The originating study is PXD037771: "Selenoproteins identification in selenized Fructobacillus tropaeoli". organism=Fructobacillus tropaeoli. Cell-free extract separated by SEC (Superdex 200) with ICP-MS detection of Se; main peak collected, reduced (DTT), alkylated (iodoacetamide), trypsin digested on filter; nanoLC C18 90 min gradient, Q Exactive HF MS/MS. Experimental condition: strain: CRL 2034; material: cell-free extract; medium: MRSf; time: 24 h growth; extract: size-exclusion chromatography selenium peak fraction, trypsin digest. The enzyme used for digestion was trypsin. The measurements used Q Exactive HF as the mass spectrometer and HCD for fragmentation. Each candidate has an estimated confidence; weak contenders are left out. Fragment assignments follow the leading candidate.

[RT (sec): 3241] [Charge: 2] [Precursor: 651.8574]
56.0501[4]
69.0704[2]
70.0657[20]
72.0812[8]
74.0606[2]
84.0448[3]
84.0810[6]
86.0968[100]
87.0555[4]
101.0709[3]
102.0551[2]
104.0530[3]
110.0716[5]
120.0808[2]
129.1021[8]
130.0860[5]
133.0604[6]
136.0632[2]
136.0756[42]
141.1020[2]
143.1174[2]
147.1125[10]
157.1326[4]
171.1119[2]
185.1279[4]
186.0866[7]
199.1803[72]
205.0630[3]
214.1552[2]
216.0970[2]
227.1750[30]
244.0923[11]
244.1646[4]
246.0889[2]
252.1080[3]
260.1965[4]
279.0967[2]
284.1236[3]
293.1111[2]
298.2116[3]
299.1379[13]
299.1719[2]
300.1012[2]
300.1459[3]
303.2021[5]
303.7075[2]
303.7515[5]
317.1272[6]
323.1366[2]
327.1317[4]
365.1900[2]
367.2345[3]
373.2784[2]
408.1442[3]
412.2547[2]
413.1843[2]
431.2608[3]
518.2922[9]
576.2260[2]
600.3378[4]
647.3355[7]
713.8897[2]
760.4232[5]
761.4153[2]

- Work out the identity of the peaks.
  m/z 72.0812: imm. V
m/z 84.0448: imm. E-H2O
m/z 84.0810: imm. K-NH3
m/z 86.0968: imm. L/I
m/z 87.0555: imm. N
m/z 101.0709: imm. Q
m/z 102.0551: imm. E
m/z 104.0530: imm. M
m/z 129.1021: y1-H2O
m/z 130.0860: y1-NH3
m/z 147.1125: y1
m/z 157.1326: internal IA-CO
m/z 185.1279: internal IA
m/z 186.0866: internal AN
m/z 199.1803: a2
m/z 216.0970: internal SQ
m/z 227.1750: b2
m/z 246.0889: internal NM
m/z 298.2116: b3
m/z 299.1719: internal IAN
m/z 303.2021: y3
m/z 317.1272: internal ANM
m/z 412.2547: b4
m/z 431.2608: y4
m/z 518.2922: y5
m/z 647.3355: y6
m/z 760.4232: y7

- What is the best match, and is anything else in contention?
  LIANMLESQGVK
ID confidence: secure, 99%

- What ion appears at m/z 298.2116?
  The peak at m/z 298.2116 comes from b3, that is, the first 3 residues (LIA), charge 1+.